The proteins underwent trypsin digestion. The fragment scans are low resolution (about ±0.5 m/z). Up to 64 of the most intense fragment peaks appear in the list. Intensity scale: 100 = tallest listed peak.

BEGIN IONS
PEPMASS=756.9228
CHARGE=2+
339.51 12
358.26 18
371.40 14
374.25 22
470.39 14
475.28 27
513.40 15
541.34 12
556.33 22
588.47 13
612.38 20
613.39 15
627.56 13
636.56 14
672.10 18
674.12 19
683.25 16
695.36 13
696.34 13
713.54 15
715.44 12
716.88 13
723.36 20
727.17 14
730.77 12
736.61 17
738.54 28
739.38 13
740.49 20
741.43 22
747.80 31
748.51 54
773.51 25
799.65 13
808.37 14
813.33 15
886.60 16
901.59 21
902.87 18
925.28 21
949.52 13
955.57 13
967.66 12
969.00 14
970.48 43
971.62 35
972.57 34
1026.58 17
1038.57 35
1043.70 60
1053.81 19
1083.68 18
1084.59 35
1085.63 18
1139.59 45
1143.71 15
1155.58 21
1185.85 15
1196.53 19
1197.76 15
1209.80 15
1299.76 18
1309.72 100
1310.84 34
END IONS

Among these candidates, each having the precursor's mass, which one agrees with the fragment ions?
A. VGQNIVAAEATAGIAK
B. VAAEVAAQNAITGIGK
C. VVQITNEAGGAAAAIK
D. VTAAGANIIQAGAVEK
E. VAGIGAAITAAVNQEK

Option B: VAAEVAAQNAITGIGK. The b and y ion matches total 1 for A, 19 for B, 3 for C, 0 for D and 1 for E.

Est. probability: 99%
Fragment annotation:
374.25 y4
475.28 y5 +T
588.47 y6 +I
773.51 y8 +NA
901.59 y9 +Q
972.57 y10 +A
1043.70 y11 +A
636.56 y13^2 +EV
672.10 y14^2 +A
470.39 b5
541.34 b6 +A
612.38 b7 +A
740.49 b8 +Q
1038.57 b11 +NAI
1139.59 b12 +T
1196.53 b13 +G
1309.72 b14 +I
955.57 y10-NH3
1026.58 y11-NH3
723.36 b8-NH3
513.40 a6 or y11-H2O^2
747.80 parent-H2O^2
1310.84 b14 M+1